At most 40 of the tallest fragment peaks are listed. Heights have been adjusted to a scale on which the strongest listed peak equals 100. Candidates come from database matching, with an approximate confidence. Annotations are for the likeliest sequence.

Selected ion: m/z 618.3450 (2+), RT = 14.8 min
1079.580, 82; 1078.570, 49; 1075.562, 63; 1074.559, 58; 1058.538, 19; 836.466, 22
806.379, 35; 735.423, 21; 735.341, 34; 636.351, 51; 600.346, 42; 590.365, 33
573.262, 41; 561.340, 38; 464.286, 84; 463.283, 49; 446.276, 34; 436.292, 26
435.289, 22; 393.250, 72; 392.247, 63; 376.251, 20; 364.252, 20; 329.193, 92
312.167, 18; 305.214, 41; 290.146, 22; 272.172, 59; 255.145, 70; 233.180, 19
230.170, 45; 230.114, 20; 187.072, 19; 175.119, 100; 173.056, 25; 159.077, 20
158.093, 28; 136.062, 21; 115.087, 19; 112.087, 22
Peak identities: y1 +R 175.12; y2 +P 272.17; y5 +VTQ 600.35; b3 +(+304.21)-TTE 636.35; b4 +V 735.42; b5 +T 836.47; y1-NH3 158.09; y2-NH3 255.15; immonium R-NH3 112.09; cleaved tag 305.21
First choice: (+304.21)-TTEVTQPR (near certain, 99%)
Modifications: a TMTpro tag on the N-terminus
Theoretical neutral mass: 1234.6842 Da
Error: -7.1 ppm
Matched intensity: 28%
Bond coverage: 5 of 7
Protein: General transcription factor II-I (GTF2I, P78347)
Observed mass: 1234.675 Da

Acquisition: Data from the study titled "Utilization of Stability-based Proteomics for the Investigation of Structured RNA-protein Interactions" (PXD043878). Species sampled: Homo sapiens. Recorded for this sample: strain: LNCaP; material: nuclear lysate. Digestion enzyme: trypsin. MS instrument: Orbitrap Exploris 480 | fragmentation: HCD.